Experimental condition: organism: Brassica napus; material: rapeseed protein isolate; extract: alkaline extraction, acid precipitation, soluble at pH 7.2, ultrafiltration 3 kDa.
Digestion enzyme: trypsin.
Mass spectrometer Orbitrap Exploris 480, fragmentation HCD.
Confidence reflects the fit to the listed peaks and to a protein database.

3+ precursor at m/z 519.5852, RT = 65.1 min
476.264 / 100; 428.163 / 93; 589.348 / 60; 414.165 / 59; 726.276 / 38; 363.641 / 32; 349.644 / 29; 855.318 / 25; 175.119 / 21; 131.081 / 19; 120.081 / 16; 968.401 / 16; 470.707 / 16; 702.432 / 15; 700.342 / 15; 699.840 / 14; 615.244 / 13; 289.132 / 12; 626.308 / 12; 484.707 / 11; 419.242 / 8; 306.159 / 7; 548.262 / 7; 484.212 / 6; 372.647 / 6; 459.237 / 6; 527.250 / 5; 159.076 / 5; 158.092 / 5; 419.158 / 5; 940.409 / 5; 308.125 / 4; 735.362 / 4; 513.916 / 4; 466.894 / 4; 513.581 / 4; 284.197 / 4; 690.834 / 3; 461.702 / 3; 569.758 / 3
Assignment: SAFGVPEEIIGLMR and a calcium ion in place of two protons (+37.947 Da), position not fixed by the fragments 90%
Explained peaks:
476.264 / 100 "y4"; 428.163 / 93 "unknown"; 589.348 / 60 "y5"; 414.165 / 59 "unknown"; 726.276 / 38 "b7"; 363.641 / 32 "unknown"; 349.644 / 29 "unknown"; 855.318 / 25 "b8"; 175.119 / 21 "y1"; 131.081 / 19 "a2"; 120.081 / 16 "imm. F"; 968.401 / 16 "b9"; 470.707 / 16 "unknown"; 702.432 / 15 "y6"; 700.342 / 15 "y12++ iso1"; 699.840 / 14 "y12++"; 615.244 / 13 "unknown"; 289.132 / 12 "y2-NH3"; 626.308 / 12 "y11++"; 484.707 / 11 "unknown"; 419.242 / 8 "y3"; 306.159 / 7 "y2"; 548.262 / 7 "y9++"; 484.212 / 6 "unknown"; 372.647 / 6 "unknown"; 459.237 / 6 "y4-NH3"; 527.250 / 5 "unknown"; 159.076 / 5 "b2"; 158.092 / 5 "y1-NH3"; 419.158 / 5 "unknown"; 940.409 / 5 "a9"; 308.125 / 4 "unknown"; 735.362 / 4 "y13++"; 513.916 / 4 "prec-NH3+++"; 466.894 / 4 "y12+++"; 513.581 / 4 "prec-H2O+++"; 284.197 / 4 "internal-IIG"; 690.834 / 3 "y12-H2O++"; 461.702 / 3 "unknown"; 569.758 / 3 "unknown"